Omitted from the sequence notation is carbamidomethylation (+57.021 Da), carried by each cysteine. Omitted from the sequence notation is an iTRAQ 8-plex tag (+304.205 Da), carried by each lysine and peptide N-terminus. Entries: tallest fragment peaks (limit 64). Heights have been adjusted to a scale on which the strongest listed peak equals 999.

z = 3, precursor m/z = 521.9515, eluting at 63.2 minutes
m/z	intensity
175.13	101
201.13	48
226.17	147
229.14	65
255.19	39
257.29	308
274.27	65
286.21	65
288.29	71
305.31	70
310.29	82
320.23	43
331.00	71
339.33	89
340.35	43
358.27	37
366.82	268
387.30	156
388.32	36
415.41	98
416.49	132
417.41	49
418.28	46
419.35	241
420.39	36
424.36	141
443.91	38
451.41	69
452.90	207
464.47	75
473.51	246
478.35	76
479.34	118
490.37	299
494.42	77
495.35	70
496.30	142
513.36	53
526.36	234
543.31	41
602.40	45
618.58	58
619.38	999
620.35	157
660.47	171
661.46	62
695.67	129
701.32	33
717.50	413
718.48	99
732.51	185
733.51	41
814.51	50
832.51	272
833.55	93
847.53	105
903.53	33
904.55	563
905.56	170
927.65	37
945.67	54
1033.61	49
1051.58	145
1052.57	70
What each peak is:
y1 +R	175.13
y2 +L	288.29
y3 +Q	416.49
y4 +P	513.36
y4^2	257.29
y5 +F	660.47
y5^2	331.00
y6 +G	717.50
y7 +D	832.51
y8 +L	945.67
y8^2	473.51
b1 +N	419.35
b2 +A	490.37
b3 +E	619.38
b3^2	310.29
b4 +L	732.51
b4^2	366.82
b5 +D	847.53
b5^2	424.36
b6 +G	904.55
b6^2	452.90
b7 +F	1051.58
b7^2	526.36
b10^2 +PQL	695.67
y4-NH3	496.30
y7-H2O	814.51
b3-NH3	602.40
b5-H2O^2	415.41
b6-H2O^2	443.91
b7-H2O	1033.61
y3 M+1	417.41
b1 M+1	420.39
b3 M+1	620.35
y5 M+1	661.46
y6 M+1	718.48
b4 M+1	733.51
y7 M+1	833.55
b6 M+1	905.56
b7 M+1	1052.57
Best hit: NAELDGFPQLR
Estimated confidence: very high, 99%
Other contenders: nothing close
Mods: only the fixed ones | Precursor mass error: -2.1 ppm | Explained intensity: 80% | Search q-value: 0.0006 | Measured neutral mass: 1562.833 Da

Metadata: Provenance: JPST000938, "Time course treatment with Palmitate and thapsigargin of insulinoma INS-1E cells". Species sampled: Rattus rattus. Enzyme used for proteolysis: trypsin. Instrument used: LTQ Orbitrap Velos. Fragmentation used: CID. MS2 resolution: low (0.5 m/z tolerance).